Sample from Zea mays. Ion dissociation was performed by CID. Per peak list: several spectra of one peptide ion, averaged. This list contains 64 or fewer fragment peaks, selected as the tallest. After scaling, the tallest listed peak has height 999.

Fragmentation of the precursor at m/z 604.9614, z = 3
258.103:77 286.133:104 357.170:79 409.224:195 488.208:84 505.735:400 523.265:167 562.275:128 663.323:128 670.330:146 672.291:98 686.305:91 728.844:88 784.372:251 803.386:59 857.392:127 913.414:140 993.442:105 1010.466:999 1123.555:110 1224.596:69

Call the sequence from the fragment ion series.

Since the precursor at m/z 604.9614 has charge 3+, its neutral mass is 1811.862 Da.

y ladder, read from the C-terminal end, beginning with water plus a proton (19.018):
y ion 409.224: +390.206 = an open gap
y ion 523.265: +114.041 = N
y ion 670.330: +147.065 = F
y ion 784.372: +114.042 = N
y ion 913.414: +129.042 = E
y ion 1010.466: +97.052 = P
y ion 1123.555: +113.089 = L/I
y ion 1224.596: +101.041 = T
Last y -> MH+ (whole peptide): 588.27 = an open gap

b series (read from the N-terminus; start 1.007, a proton):
b ion 286.133: +285.126 = tentatively E + R, order unknown
b ion 357.170: +71.037 = A
b ion 488.208: +131.038 = M
b ion 803.386: +315.178 = an open gap

Given the precursor mass, the b ion at 488.208 and the y ion at 1224.596 break bonds that are 101.07 apart: T

The steps fix [gap 285.126]AMTTLPENFN[gap 390.206], where a mass stands for residues that they leave open. Any L could be I.

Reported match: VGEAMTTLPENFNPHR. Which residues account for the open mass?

285.126 Da is VGE, whose residues add up to 285.132.
390.206 Da is PHR, whose residues add up to 390.213.
Whole peptide: calculated 1811.862 Da, measured 1811.862.

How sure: 0.99
Annotation: 258.103: int(GEA), 286.133: b_3, 357.170: b_4, 409.224: y_3, 488.208: b_5, 505.735: y_8++, 523.265: y_4, 562.275: y_9++, 663.323: y_11++, 670.330: y_5, 672.291: b_7-H2O, 728.844: y_12++, 784.372: y_6, 803.386: b_8, 857.392: y_15++, 913.414: y_7, 993.442: y_8-NH3, 1010.466: y_8, 1123.555: y_9, 1224.596: y_10